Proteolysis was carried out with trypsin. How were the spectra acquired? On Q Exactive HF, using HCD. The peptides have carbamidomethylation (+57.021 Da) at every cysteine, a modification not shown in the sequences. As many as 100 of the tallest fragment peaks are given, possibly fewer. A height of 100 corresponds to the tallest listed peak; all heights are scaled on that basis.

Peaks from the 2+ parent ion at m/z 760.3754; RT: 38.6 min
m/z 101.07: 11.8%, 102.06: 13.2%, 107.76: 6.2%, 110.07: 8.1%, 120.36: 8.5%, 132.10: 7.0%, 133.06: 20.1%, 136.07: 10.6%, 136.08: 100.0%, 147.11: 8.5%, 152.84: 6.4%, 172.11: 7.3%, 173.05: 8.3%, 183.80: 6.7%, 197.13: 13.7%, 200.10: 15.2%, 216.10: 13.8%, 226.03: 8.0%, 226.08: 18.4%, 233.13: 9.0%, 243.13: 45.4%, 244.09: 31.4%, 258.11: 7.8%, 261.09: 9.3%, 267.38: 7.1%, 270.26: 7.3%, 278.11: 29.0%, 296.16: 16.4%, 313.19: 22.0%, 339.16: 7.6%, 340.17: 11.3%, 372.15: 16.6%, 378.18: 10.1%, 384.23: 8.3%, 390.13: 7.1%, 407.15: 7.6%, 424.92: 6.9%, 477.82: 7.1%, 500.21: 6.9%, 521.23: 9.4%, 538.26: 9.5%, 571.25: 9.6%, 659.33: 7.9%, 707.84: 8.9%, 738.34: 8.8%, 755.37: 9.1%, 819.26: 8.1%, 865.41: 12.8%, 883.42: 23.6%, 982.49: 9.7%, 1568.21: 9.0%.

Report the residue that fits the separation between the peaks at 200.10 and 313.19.
The difference is 113.09, which corresponds to leucine or isoleucine (L/I), residue mass 113.08.

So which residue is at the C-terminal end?
Leucine or isoleucine, written L/I.

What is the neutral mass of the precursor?
Applying (m/z − 1.00728) × 2 yields 1518.736 Da.

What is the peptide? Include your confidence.
  QALAQNEQVYNEL - 0.99

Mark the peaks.
132.10 y1, 538.26 y4, 200.10 b2, 313.19 b3, 384.23 b4, 755.37 b7, 883.42 b8, 982.49 b9, 243.13 y2-H2O, 521.23 y4-NH3, 296.16 b3-NH3, 738.34 b7-NH3, 865.41 b8-H2O, 101.07 a1, 172.11 a2, 216.10 int(NE-CO), 226.08 int(NE-H2O), 244.09 int(NE), 258.11 int(EQ), 278.11 int(YN), 372.15 int(QNE), 407.15 int(YNE), 500.21 int(QNEQ), 102.06 imm(E), 136.08 imm(Y)